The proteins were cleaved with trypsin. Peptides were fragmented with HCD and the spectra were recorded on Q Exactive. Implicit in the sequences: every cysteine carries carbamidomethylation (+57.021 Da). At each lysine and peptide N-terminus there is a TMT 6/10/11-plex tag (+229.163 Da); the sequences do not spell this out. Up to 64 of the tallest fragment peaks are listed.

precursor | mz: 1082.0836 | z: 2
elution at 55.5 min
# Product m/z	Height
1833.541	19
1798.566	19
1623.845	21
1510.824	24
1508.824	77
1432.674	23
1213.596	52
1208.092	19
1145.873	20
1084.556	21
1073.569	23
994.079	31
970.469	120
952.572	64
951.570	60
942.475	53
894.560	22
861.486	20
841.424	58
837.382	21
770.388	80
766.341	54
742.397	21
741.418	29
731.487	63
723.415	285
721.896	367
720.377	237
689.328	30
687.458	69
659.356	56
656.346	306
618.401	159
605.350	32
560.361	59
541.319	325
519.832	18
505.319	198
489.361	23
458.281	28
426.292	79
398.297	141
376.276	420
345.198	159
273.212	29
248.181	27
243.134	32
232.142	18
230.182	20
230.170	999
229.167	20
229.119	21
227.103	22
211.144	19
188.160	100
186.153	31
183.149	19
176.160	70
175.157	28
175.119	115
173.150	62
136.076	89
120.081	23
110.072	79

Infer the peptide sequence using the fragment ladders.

Converting the precursor at m/z 1082.0836 (2+) to neutral mass gives 2162.153 Da.

y ions, from the C-terminus, starting at water plus a proton (19.018):
y1 376.276: +357.258 = K(+229.16)
y2 505.319: +129.043 = E
y3 618.401: +113.082 = L/I
y4 731.487: +113.086 = L/I
y6 951.570: +220.083 = a mass that would fit G + Y
Step from the final y ion to the whole peptide (MH+): 1211.59 = an open gap

Here is the b series, read from the N-terminus and starting from a proton (1.007):
b2 426.292: +425.285 = a mass that would fit P + V, after taking off the terminal +229.16
b3 541.319: +115.027 = D
b4 656.346: +115.027 = D
b(n) 770.388: +114.042 = tentatively N, or G + G
b(n) 841.424: +71.036 = A
b(n) 970.469: +129.045 = E
b(n) 1432.674: +462.205 = an open gap

From b 970.469, y 951.570 and the neutral mass: 242.13 = a mass that would fit E + L/I

Combined: [425.285]DD[114.042]AE[242.13][220.083]LLEK. These steps give only the mass of each gap. L stands for leucine or isoleucine, which have the same mass.

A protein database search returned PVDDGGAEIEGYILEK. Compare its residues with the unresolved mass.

Gap 425.285 -> (tmt)-PV (425.284)
Gap 114.042 -> GG (114.043)
Gap 242.13 -> IE (242.127)
Gap 220.083 -> GY (220.085)
Whole peptide: calculated 2162.151 Da, measured 2162.153.

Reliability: high
Fragment ions: immonium Y (136.076); whole tag (230.170); y1 (376.276); a2 (398.297); b2 (426.292); y2 (505.319); b3 (541.319); y3 (618.401); b4 (656.346); y4 (731.487); a6 (742.397); b6 (770.388); b7 (841.424); a8 (942.475); y6 (951.570); y6 isotope (952.572); b8 (970.469); prec-NH3^2 (1073.569); b12 (1432.674)